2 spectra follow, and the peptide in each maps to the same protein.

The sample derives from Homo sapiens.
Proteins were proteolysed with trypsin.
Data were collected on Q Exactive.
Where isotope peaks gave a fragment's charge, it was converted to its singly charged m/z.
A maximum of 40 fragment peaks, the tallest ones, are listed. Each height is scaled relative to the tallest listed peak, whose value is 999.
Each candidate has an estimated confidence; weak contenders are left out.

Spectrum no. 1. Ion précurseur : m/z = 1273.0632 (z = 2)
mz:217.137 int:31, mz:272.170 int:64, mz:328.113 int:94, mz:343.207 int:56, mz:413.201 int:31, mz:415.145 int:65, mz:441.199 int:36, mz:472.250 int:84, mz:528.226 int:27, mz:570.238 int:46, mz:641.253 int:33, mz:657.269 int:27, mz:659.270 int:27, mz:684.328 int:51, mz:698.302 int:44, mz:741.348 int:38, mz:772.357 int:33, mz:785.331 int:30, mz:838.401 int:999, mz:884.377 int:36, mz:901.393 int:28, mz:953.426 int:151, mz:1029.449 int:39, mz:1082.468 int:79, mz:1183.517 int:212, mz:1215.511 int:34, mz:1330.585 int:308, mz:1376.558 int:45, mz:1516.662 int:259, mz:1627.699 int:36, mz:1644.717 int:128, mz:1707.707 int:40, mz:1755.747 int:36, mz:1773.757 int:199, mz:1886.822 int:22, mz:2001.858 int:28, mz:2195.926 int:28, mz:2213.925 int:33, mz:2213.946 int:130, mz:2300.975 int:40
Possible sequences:
1. MLSPDDIEQWFTEDPGPDEAPR - 99%
Peak annotations: y2+ at 272.17; y3+ at 343.21; y4+ at 472.25; y6+ at 684.33; y7+ at 741.35; y8+ at 838.40; y9+ at 953.43; y10+ at 1082.47; y11+ at 1183.52; y12+ at 1330.59; y13+ at 1516.66; y14+ at 1644.72; y15+ at 1773.76; y17+ at 2001.86; y19+ at 2213.95; y20+ at 2300.98; b6+ at 659.27; b7+ at 772.36; b8+ at 901.39; b9+ at 1029.45; b14+ at 1707.71; y14-NH3+ at 1627.70; y15-H2O+ at 1755.75; y19-H2O+ at 2195.93; b6-H2O+ at 641.25; a2+ at 217.14; internal-PDD at 328.11; internal-LSPD at 413.20; internal-SPDD at 415.15; internal-PDDI at 441.20; internal-PDDIE at 570.24

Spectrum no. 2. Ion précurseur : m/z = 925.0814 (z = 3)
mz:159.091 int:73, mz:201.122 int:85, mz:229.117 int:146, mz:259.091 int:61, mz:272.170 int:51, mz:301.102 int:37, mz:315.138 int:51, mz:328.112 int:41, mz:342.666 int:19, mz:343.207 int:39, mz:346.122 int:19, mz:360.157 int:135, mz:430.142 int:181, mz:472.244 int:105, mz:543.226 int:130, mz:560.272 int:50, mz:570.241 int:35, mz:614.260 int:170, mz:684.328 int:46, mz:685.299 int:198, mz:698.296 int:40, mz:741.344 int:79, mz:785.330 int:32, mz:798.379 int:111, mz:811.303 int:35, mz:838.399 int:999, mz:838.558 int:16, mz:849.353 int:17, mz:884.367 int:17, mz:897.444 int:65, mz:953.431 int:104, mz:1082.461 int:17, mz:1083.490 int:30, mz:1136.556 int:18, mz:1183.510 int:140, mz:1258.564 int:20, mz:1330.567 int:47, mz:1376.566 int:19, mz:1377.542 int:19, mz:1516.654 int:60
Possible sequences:
1. DLMLSPDDIEQWFTEDPGPDEAPR - 99%
Peak annotations: y2+ at 272.17; y3+ at 343.21; y4+ at 472.24; y6+ at 684.33; y6++ at 342.67; y7+ at 741.34; y8+ at 838.40; y9+ at 953.43; y10+ at 1082.46; y11+ at 1183.51; y12+ at 1330.57; y13+ at 1516.65; b2+ at 229.12; b3+ at 360.16; b5+ at 560.27; y5-NH3+ at 570.24; a2+ at 201.12; internal-PDD at 328.11; internal-TED at 346.12; internal-PDDIEQ at 698.30; W immonium at 159.09

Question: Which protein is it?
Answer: Cellular tumor antigen p53 (TP53, P04637).

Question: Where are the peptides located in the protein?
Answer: DLMLSPDDIEQWFTEDPGPDEAPR (42-65), MLSPDDIEQWFTEDPGPDEAPR (44-65).

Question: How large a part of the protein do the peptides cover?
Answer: The coverage comes to 24 of 393 residues, or 6%.